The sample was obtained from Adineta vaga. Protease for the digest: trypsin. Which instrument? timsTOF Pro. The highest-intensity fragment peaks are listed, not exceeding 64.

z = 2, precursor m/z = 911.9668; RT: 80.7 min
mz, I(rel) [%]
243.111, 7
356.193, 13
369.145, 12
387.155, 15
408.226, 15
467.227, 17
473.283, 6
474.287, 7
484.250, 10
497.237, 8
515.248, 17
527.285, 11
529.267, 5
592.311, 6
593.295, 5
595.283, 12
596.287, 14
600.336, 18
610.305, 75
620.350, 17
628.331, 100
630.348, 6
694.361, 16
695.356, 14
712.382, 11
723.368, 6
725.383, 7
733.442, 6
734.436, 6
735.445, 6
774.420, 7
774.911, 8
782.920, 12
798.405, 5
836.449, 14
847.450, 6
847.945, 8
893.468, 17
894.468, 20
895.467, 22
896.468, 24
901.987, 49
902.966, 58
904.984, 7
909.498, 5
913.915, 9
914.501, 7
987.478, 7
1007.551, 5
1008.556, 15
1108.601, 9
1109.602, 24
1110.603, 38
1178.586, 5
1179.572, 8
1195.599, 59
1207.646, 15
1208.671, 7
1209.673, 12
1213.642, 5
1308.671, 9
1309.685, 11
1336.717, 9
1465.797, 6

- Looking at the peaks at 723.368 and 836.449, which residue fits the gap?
  The spacing of 113.081 matches leucine or isoleucine (L/I), whose residue mass is 113.084.

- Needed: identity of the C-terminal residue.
  Lysine (K).

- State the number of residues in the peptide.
  Peptide length = 15 residues.

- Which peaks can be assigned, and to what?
  b5 = 628.33, y10 = 1195.60, precursor-18(2+) = 902.97, a5 = 600.34, b4 = 515.25, y3 = 408.23, b3 = 387.16, y7 = 836.45, b3-18 = 369.15, y13(2+) = 782.92, y11 iso1 = 1309.69, y11 = 1308.67, y14(2+) iso1 = 847.95, b4-18 = 497.24, b8 = 987.48, b6 = 725.38, y13-17(2+) = 774.42, y6 = 723.37, y14(2+) = 847.45, b10 = 1213.64, y10-17 = 1178.59

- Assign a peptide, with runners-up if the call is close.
  EEQKLPFDLLSDFNK
Confidence: firm
Could also be: none close

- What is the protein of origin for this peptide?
  Thioredoxin domain-containing protein (EDS130_LOCUS27393, A0A814DUC2, Adineta ricciae), residues 83 to 97; number of other genes with the same peptide: 13.